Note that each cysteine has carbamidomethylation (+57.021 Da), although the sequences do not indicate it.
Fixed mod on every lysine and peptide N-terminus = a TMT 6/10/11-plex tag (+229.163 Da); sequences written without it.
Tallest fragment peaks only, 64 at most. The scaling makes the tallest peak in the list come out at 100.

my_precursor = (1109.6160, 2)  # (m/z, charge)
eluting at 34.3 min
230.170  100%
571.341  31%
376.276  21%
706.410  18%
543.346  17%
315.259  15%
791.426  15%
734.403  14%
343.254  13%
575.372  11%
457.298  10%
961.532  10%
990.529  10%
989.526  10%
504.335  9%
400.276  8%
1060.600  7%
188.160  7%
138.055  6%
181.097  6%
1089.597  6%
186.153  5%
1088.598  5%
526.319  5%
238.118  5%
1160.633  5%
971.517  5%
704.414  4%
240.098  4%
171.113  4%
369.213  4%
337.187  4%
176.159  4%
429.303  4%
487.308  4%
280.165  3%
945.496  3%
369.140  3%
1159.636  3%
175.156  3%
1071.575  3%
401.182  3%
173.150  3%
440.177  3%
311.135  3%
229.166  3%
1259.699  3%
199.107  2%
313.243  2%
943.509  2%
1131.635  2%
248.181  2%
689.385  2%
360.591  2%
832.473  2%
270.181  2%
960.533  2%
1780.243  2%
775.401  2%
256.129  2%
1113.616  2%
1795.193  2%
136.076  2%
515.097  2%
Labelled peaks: y1 +K = 376.28; y2 +Q = 504.34; y3 +A = 575.37; y4 +E = 704.41; y5 +Q = 832.47; y6 +Q = 960.53; b1 +L = 343.25; b2 +G = 400.28; b3 +G = 457.30; b4 +N = 571.34; b5 +Y = 734.40; b6 +G = 791.43; b8 +PT = 989.53; b9 +V = 1088.60; b10 +A = 1159.64; y2-NH3 = 487.31; y6-NH3 = 943.51; y8-NH3 = 1113.62; b8-H2O = 971.52; b9-NH3 = 1071.58; a1 = 315.26; a3 = 429.30; a4 = 543.35; a5 = 706.41; a8 = 961.53; a9 = 1060.60; a10 = 1131.64; int. VA = 171.11; int. PT-H2O = 181.10; int. PT = 199.11; int. GPT-H2O = 238.12; int. GPT = 256.13; int. VAV = 270.18; int. PTVA = 369.21; imm(Y) = 136.08; intact tag = 230.17; b8 13C = 990.53; b9 13C = 1089.60
Best hit: LGGNYGPTVAVQQEAQK - secure
Mods: only the fixed ones; Matched intensity: 82%; Residues whose order the peaks leave open: P7-T8

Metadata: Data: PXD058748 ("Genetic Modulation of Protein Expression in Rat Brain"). The origin of the sample is Rattus norvegicus. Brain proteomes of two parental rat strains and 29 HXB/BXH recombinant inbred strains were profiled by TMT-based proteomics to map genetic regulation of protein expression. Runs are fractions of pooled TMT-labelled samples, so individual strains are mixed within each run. Sample conditions: material: whole brain. The protein sample was treated with trypsin for digestion. Peptides were fragmented with HCD and the spectra were recorded on Orbitrap Fusion.